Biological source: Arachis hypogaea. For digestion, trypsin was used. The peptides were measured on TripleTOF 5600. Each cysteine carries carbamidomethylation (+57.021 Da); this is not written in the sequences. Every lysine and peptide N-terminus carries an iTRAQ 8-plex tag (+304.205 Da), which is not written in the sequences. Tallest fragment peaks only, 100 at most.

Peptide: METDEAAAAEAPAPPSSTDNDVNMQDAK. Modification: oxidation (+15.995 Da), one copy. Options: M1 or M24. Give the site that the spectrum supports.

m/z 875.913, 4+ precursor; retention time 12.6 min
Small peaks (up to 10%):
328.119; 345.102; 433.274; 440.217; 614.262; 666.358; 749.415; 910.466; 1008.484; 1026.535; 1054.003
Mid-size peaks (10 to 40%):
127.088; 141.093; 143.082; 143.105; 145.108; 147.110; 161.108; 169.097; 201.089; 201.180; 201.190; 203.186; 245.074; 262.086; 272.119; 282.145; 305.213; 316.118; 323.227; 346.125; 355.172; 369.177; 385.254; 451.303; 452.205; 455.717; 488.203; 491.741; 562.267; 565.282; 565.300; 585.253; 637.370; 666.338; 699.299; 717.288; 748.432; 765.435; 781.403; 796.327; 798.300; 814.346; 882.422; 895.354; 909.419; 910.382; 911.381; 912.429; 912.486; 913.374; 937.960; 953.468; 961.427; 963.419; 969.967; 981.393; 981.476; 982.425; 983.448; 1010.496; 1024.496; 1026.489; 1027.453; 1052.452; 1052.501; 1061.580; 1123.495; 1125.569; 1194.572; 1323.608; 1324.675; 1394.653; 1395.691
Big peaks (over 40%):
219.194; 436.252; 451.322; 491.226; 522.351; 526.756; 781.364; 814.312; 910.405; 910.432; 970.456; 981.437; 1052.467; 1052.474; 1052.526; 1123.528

The peptide is METDEAAAAEAPAPPSSTDNDVNM(ox)QDAK; the site is M24. The fragment evidence, b4 at 781.364, b5 at 910.405 and b6 at 981.437, agrees with M24 but not with M1.

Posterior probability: 0.99
Assignments: 282.145 (PPS internal), 305.213 (cleaved tag), 345.102 (DND internal), 346.125 (ETD internal), 369.177 (AEAP internal), 436.252 (b1), 451.322 (y1), 522.351 (y2), 565.300 (b2), 585.253 (PPSSTD internal), 637.370 (y3), 666.338 (b3), 765.435 (y4), 781.364 (b4), 882.422 (a5), 910.405 (b5), 912.429 (y14-H2O(2+)), 912.486 (y5), 937.960 (y15-CH4SO(2+)), 961.427 (y15-NH3(2+)), 969.967 (y15(2+)), 981.437 (b6), 1024.496 (a7), 1026.535 (y6), 1052.474 (b7), 1054.003 (y17(2+)), 1123.528 (b8), 1125.569 (y7), 1194.572 (b9), 1323.608 (b10), 1394.653 (b11)